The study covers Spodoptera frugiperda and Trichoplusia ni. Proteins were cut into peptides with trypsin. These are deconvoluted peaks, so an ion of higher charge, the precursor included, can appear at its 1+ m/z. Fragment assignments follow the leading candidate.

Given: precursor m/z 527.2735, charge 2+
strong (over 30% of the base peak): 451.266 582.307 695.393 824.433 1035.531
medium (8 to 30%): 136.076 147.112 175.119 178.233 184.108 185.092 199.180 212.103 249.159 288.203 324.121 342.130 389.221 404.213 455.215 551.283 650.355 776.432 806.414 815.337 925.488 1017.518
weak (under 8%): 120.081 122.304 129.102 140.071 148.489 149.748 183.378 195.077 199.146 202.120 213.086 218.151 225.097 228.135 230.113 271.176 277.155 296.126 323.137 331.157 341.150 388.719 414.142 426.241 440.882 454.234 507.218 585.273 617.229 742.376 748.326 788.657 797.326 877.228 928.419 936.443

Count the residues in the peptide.
Residue count: 8.

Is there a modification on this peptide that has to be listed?
No, none.

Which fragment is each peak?
ion	m/z
y1 +R	175.119
y2 +I	288.203
y3 +Y	451.266
y4 +M	582.307
y5 +L	695.393
y6 +E	824.433
y7 +T	925.488
b2 +QT	230.113
y2-NH3	271.176
y6-NH3^2+	404.213
b2-H2O	212.103
b2-NH3	213.086
b3-H2O	341.150
b3-NH3	342.130
b4-H2O	454.234
b4-NH3	455.215
b5-H2O	585.273
b6-H2O	748.326
a2	202.120
a3	331.157
int. YI-CO	249.159
int. YI	277.155
imm. Y	136.076

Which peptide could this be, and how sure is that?
QTELMYIR, probability 99%

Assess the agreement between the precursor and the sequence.
That is an error of 0.0 ppm, since the calculated m/z is 527.2735.

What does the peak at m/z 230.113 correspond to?
m/z 230.113 is identified as b2, representing the first 2 residues (QT), charge 1+.